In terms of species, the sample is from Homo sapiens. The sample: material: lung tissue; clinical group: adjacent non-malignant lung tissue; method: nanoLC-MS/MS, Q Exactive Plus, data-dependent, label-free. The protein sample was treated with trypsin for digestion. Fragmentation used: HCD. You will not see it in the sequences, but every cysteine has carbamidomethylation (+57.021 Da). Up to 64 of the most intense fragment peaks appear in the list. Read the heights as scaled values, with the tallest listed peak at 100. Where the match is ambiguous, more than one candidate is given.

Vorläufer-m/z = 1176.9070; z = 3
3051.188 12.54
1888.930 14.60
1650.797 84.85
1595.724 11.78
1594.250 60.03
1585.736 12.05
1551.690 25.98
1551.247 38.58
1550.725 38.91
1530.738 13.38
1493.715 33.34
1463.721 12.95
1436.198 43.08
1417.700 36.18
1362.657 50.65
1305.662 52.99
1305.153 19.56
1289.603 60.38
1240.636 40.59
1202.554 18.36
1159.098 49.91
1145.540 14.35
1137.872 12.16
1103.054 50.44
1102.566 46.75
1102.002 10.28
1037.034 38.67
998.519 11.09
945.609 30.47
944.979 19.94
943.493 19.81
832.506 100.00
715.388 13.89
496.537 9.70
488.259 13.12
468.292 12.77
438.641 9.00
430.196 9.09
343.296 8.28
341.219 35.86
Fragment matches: b3 = 341.219 | internal-LSND = 430.196 | y4 = 488.259 | y6 = 715.388 | y8 = 943.493 | y17^2 = 944.979 | y19^2 = 1037.034 | y20^2 = 1102.566 | y10 = 1145.540 | y21^2 = 1159.098 | y11 = 1202.554 | y22^2 = 1240.636 | y12 = 1289.603 | y23^2 = 1305.153 | y23^2 isotope = 1305.662 | y24^2 = 1362.657 | y13 = 1417.700 | y25^2 = 1436.198 | y26^2 = 1493.715 | y27^2 = 1550.725 | y28-NH3^2 = 1585.736 | y28^2 = 1594.250 | y29^2 = 1650.797 | y17 = 1888.930
Suggested sequence: VQLSNDFDEYIMAIEQTIKSGSDEVQVGQQR as its M+1 isotope (0.90)
Monoisotopic mass: 3526.6886 Da
Matched intensity: 69%
Organism: Homo sapiens
Neutral mass: 3527.699 Da (M+1 peak)
Stretches of unproven order: V1-Q2, A13-I14, E15-I18, S22-D23, E24-V25, Q26-V27, G28-R31